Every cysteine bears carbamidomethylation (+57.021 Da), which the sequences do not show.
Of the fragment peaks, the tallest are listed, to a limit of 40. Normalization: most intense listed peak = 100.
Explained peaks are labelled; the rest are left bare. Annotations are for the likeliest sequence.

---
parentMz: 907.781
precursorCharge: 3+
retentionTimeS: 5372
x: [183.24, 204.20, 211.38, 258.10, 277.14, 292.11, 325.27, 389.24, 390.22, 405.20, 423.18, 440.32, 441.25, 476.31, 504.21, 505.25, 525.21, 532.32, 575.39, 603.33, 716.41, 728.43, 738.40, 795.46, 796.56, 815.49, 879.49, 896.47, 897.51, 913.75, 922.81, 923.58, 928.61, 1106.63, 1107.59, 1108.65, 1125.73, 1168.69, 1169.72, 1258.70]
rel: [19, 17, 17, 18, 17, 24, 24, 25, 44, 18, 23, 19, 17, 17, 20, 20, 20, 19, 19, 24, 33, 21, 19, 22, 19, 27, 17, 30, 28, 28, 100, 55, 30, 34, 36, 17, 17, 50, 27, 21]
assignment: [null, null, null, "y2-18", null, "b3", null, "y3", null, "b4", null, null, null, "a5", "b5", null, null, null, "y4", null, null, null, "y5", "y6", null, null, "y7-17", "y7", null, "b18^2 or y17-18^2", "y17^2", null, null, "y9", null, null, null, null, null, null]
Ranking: {"GSM[Oxidation]LVSWTPPLDNGGSPITGYWLEK": 0.90}
Modified residues: oxidation on M3
Matched intensity: 37%
Bonds covered: 10 of 24
Species: Homo sapiens
Order not shown by the fragments: G1-M3, S6-T8, P9-S16, P17-I18, L23-K25

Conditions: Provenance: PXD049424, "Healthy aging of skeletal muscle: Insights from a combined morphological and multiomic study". Sample origin: Homo sapiens. Sample details: material: skeletal muscle biopsy; clinical group: healthy (no neuromuscular disorder); extract: whole tissue protein lysate, tryptic digest. The enzyme used for digestion was trypsin. The spectra come from Orbitrap Fusion Lumos, and fragmentation was by HCD. Fragment masses are of low resolution, good to about 0.5 m/z.